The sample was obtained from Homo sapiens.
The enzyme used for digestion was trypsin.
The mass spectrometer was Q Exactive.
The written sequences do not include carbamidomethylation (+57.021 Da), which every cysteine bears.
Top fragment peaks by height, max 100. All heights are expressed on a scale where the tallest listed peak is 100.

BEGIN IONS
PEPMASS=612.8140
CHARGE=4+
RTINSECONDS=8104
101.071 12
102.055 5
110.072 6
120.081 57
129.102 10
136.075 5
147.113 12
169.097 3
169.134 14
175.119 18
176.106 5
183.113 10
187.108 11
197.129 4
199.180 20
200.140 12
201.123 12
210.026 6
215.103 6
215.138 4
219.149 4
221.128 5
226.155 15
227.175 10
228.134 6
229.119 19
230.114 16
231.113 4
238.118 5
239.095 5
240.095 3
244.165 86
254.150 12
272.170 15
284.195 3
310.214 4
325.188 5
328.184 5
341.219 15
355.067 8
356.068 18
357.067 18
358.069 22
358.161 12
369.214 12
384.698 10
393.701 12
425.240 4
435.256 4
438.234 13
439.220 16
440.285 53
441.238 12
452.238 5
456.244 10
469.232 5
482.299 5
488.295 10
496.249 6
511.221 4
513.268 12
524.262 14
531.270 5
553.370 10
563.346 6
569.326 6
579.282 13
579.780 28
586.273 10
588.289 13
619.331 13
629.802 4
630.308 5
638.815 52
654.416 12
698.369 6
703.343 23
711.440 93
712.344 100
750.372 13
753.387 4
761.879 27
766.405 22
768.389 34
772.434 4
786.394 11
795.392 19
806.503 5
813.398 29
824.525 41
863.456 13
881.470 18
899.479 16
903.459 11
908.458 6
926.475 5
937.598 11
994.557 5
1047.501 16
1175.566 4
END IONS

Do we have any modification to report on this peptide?
No.

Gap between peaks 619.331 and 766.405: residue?
A residue mass of 147.068, that of phenylalanine (F), matches the observed gap of 147.074.

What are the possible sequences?
  QVLDLEDLVFTQGSHFMANKR - 0.99

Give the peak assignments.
{"a1": 101.071, "E immonium": 102.055, "H immonium": 110.072, "F immonium": 120.081, "y1": 175.119, "a2": 200.140, "internal-LD-CO": 201.123, "b2": 228.134, "internal-LD": 229.119, "internal-TQ": 230.114, "internal-VLD": 328.184, "b3": 341.219, "internal-DLE": 358.161, "b4-H2O": 438.234, "b4-NH3": 439.220, "y7++": 452.238, "b4": 456.244, "y4": 488.295, "y9++": 524.262, "b5": 569.326, "y10-H2O++": 579.282, "y10-NH3++": 579.780, "y10++": 588.289, "y5": 619.331, "y11-H2O++": 629.802, "y11-NH3++": 630.308, "y11++": 638.815, "b6": 698.369, "y18+++": 703.343, "y12++": 712.344, "y13++": 761.879, "y6": 766.405, "b7-H2O": 795.392, "b7": 813.398, "y7": 903.459, "b8-H2O": 908.458, "b8": 926.475, "y9": 1047.501, "y10": 1175.566}

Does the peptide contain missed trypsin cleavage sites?
1; cleavage was missed after K20.

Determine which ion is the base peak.
m/z 712.344 corresponds to y12++, i.e. the last 12 residues (FTQGSHFMANKR), charge 2+.

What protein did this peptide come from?
U5 small nuclear ribonucleoprotein 200 kDa helicase (SNRNP200, O75643), residues 407 to 427.

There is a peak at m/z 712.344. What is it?
The ion y12++ accounts for m/z 712.344: the last 12 residues (FTQGSHFMANKR), charge 2+.